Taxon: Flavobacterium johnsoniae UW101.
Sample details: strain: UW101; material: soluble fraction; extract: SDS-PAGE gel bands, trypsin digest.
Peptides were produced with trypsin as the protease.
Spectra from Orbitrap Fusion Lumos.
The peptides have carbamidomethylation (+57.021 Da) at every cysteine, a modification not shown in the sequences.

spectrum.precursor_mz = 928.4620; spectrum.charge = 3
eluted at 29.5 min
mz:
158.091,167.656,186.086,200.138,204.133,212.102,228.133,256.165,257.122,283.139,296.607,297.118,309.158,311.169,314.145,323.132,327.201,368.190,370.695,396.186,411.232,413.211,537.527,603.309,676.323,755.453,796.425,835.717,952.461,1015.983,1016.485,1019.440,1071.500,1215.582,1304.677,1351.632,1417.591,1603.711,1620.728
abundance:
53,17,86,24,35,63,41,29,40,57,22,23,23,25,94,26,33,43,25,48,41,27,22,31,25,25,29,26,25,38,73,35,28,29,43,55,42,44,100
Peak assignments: y(2) at 204.133 | y(6) at 603.309 | y(11) at 1351.632 | y(11)++ at 676.323 | y(14) at 1620.728 | y(18)++ at 1015.983 | b(2) at 186.086 | b(3) at 257.122 | b(4) at 314.145 | b(5) at 413.211 | y(14)-NH3 at 1603.711 | y(19)-NH3++ at 1071.500 | b(4)-NH3 at 297.118 | b(5)-NH3 at 396.186 | a(2) at 158.091 | int(AK) at 200.138 | int(PN) at 212.102 | int(LN) at 228.133 | int(GVV) at 256.165 | int(PNA) at 283.139 | int(AGVV) at 327.201 | int(PNAK) at 411.232 | y(18)++ iso1 at 1016.485
Call: NAAGVVIQPNAKPGDFRW[Oxidation]QDLNGDGK
Assignment confidence: 0.35